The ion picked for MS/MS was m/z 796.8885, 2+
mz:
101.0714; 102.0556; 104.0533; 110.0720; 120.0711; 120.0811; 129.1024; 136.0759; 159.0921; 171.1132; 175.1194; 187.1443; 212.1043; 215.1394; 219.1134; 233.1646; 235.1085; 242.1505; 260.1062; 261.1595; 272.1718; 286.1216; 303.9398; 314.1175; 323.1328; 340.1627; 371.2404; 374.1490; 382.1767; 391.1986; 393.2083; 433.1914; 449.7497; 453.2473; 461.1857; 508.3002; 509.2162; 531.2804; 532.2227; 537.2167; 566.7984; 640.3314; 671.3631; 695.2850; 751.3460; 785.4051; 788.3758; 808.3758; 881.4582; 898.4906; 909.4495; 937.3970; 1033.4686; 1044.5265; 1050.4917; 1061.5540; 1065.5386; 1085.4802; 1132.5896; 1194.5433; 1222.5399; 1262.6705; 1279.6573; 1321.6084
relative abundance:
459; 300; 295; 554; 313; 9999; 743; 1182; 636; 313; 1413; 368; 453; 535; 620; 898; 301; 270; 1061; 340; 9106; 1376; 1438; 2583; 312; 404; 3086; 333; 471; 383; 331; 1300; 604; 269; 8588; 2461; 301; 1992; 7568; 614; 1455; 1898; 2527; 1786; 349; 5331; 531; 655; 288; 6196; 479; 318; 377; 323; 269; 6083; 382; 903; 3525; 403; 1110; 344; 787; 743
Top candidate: C[+39.9949]GIFAYLNYHVPR
Chance of being right: 70%
Fragment assignments:
y1 175.12
y2 272.17
y3 371.24
y4 508.30
y5 671.36
y6 785.41
y6^2 393.21
y7 898.49
y7^2 449.75
y8 1061.55
y8^2 531.28
y9 1132.59
y9^2 566.80
y10 1279.66
y10^2 640.33
b3 314.12
b4 461.19
b5 532.22
b6 695.29
b7 808.38
b9 1085.48
b10 1222.54
b11 1321.61
y7-NH3 881.46
y8-NH3 1044.53
a3 286.12
a4 433.19
a10 1194.54
parent-NH3^2 788.38
internal GI 171.11
internal FA 219.11
internal IF-CO 233.16
internal AY 235.11
internal IF 261.16
internal FAY 382.18
internal YLN 391.20
immonium H 110.07
immonium F 120.08
immonium Y 136.08

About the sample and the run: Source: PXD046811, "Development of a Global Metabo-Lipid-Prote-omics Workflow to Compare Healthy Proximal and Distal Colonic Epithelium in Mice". In terms of species, the sample is from Mus musculus. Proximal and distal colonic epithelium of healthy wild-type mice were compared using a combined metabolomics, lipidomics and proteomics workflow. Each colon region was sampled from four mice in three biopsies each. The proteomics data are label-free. The digesting enzyme was trypsin. These are HCD spectra acquired on Q Exactive HF-X.